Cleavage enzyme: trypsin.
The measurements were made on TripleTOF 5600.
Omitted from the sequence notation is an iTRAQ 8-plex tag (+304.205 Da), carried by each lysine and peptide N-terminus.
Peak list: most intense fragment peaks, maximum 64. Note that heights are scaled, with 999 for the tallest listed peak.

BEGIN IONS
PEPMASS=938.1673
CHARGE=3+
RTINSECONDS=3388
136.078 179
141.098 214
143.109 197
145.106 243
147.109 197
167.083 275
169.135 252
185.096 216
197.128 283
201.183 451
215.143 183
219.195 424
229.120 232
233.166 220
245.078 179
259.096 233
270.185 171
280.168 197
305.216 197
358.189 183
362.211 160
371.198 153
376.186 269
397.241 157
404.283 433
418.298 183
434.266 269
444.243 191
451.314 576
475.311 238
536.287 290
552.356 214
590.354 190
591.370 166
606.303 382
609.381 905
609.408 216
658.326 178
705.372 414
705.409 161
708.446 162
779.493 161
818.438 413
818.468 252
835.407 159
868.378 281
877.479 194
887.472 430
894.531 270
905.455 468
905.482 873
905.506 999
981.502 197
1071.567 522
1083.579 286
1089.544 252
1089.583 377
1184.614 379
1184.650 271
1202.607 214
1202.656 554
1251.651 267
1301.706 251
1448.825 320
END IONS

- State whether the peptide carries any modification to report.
  The answer is no.

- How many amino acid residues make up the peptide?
  Its length is 21 residues.

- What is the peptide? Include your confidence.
  VADDLSPSIVFIDEIDAVGTK
P(correct): 99%
Competing matches: n/a

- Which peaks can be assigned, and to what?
  609.381 y3; 905.482 b6; 451.314 y1; 1202.656 b9; 1071.567 b8-H2O; 404.283 b1; 887.472 b6-H2O; 705.372 b4; 1089.583 b8; 1184.650 b9-H2O; 894.531 y6; 376.186 FID internal; 1251.651 y9; 818.468 b5; 1301.706 b10; 475.311 b2; 552.356 y2; 877.479 y6-NH3; 590.354 b3; 245.078 DE internal; 591.370 y3-H2O; 708.446 y4; 779.493 y5; 397.241 PSIV internal

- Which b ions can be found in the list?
  b1, b2, b3, b4, b5, b6, b8, b9 and b10.

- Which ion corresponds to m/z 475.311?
  The m/z 475.311 peak is b2, meaning the first 2 residues (VA), charge 1+.